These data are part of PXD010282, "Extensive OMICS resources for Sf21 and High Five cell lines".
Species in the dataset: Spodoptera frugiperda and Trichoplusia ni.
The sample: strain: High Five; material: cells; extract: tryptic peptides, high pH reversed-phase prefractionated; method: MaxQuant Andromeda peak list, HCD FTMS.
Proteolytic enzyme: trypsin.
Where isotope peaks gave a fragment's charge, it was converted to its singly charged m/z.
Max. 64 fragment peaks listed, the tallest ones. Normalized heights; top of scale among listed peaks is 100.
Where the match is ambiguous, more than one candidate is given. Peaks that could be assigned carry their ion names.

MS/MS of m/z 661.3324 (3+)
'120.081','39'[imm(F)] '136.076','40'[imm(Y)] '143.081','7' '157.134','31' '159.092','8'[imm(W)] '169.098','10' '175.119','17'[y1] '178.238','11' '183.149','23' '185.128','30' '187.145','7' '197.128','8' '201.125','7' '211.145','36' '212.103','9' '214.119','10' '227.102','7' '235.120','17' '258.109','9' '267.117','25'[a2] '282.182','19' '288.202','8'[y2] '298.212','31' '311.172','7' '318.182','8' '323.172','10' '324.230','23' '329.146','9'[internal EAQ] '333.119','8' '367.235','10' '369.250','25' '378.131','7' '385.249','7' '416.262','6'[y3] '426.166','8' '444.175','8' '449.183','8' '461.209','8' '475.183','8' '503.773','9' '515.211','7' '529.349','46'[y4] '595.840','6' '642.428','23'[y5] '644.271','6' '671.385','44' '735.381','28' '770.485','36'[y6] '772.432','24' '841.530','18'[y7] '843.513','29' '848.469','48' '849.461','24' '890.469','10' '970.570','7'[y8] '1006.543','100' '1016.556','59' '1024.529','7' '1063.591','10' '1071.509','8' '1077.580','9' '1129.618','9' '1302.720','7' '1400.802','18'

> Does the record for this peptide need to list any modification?
No, none.

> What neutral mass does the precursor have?
Result 1980.975 Da; calc: (m/z − 1.00728) × 3.

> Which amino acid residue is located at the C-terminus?
Arginine (R)

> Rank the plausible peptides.
MYAWEPSFEAQILQIR
Probability correct: 99%

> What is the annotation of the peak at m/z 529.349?
m/z 529.349 is labelled y4, which refers to the last 4 residues (LQIR), charge 1+.

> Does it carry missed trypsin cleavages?
Zero missed sites.